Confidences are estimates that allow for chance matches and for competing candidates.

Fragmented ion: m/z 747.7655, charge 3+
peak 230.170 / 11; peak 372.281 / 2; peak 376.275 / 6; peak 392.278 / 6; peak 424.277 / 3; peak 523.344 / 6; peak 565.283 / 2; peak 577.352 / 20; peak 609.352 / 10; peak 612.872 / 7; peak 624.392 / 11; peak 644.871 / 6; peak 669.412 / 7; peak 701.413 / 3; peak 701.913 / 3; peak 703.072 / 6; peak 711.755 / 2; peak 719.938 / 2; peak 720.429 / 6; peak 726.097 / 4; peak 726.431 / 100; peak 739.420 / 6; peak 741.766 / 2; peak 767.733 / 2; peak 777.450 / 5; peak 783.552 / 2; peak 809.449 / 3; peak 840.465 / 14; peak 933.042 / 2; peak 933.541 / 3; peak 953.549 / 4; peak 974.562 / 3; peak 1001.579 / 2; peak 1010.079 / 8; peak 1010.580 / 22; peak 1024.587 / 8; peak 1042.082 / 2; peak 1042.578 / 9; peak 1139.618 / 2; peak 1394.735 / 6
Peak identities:
376.275 → y1
523.344 → y2
624.392 → y3
739.420 → y4
840.465 → y5
953.549 → y6
1024.587 → y7
1139.618 → y8
1394.735 → y11
933.042 → y13^2+
424.277 → b3^2+
609.352 → b7^2+
644.871 → b8^2+
701.413 → b9^2+
809.449 → b11^2+
783.552 → b3-CH4SO
726.431 → prec-CH4SO^3+
741.766 → prec-H2O^3+
230.170 → tag ion
701.913 → b9^2+ isotope
933.541 → y13^2+ isotope
Top hit: (tmt)-M(ox)LK(tmt)PGTDAITDTFK(tmt)
Match probability: 99%
PTMs: a TMT 6/10/11-plex tag on the N-terminus, oxidation on M1, a TMT 6/10/11-plex tag on K3 and a TMT 6/10/11-plex tag on K14
Error: +2.3 ppm
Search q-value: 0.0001
Source protein: Class II fructose-1,6-bisphosphate aldolase (fba, A0A0D6UFA6)
Species: Lacticaseibacillus rhamnosus
Order taken from the database: L2-K3, P4-T6

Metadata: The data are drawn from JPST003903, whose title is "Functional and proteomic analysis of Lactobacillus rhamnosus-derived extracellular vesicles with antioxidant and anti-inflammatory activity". Sample: Lacticaseibacillus rhamnosus. Sample conditions: strain: BS-Pro-8 (KCTC 15876BP); material: bacterial vesicles (extracellular vesicles and cell-derived vesicles, pooled); method: TMT 6-plex, nano-LC C18, Orbitrap Exploris 480; tmt channels: extracellular vesicles and cell-derived vesicles. Digestion: trypsin. Note that fragmentation was by HCD.